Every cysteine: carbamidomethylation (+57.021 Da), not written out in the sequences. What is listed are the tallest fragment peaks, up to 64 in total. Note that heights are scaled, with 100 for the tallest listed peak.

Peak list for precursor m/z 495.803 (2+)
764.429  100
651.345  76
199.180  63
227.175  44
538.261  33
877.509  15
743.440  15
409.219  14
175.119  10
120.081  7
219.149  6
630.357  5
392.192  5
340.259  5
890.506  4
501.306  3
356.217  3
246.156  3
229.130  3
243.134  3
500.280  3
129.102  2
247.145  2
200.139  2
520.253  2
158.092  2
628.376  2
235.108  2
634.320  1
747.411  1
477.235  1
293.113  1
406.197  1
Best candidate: LLILEYAR [very high]
Chemical formula: C47H79N11O12 | Theoretical neutral mass: 989.5910 Da | Share of listed intensity explained: 88% | Bond coverage: 7 of 7 | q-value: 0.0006 | Observed mass: 989.591 Da
Peak assignments:
- 764.43: y6
- 651.35: y5
- 199.18: a2
- 227.18: b2
- 538.26: y4
- 877.51: y7
- 409.22: y3
- 175.12: y1
- 392.19: y3-NH3
- 340.26: b3
- 356.22: internal-ILE
- 246.16: y2
- 229.13: y2-NH3
- 243.13: internal-LE
- 520.25: y4-H2O
- 158.09: y1-NH3
- 235.11: internal-YA
- 634.32: y5-NH3
- 477.24: internal-LEYA
- 293.11: internal-EY
- 406.20: internal-LEY

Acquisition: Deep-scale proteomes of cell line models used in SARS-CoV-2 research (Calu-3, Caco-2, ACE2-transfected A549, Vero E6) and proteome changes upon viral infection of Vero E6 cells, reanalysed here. Proteins were subjected to digestion with trypsin. Instrument: Orbitrap Fusion Lumos.